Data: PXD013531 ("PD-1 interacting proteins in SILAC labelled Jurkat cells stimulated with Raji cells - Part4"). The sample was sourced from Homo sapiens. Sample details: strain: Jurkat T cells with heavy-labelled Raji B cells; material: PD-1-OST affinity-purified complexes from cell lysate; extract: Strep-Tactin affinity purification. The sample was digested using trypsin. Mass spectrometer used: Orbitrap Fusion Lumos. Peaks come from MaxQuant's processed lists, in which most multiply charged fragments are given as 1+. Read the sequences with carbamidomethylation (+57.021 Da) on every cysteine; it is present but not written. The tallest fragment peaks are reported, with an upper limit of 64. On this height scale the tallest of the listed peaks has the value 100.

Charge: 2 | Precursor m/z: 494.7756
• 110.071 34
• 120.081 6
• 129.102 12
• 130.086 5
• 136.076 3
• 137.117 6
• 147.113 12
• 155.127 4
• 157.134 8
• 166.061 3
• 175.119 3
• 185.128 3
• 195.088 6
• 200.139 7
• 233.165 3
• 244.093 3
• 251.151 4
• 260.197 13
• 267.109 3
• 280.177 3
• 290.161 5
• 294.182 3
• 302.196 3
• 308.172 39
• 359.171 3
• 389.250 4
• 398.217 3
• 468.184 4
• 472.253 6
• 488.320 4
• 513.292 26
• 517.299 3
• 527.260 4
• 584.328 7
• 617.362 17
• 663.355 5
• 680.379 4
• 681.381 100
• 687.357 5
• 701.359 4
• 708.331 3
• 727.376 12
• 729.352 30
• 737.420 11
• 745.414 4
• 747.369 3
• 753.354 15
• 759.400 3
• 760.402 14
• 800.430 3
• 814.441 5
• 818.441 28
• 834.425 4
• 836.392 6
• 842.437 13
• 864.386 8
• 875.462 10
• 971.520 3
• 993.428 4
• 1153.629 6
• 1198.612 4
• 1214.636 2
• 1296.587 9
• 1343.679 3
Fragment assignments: 155.127 [y1], 302.196 [y2], 513.292 [y4], 584.328 [y5], 681.381 [y6], 818.441 [y7], 875.462 [y8], 308.172 [b3], 687.357 [b7], 834.425 [b8], 137.117 [y1-H2O], 290.161 [b3-H2O], 280.177 [a3], 195.088 [internal GH], 359.171 [internal PNF], 527.260 [internal PAPNF], 110.071 [Imm-H], 120.081 [Imm-F]
Best match: IGHPAPNFK[Label:13C(6)15N(2)]
Estimated confidence: 99%
Alternatives: -
Theoretical neutral mass: 987.5381 Da
Precursor mass error: -1.5 ppm
Protein's organism: Homo sapiens
Order not fixed by the main ion series: P6-N7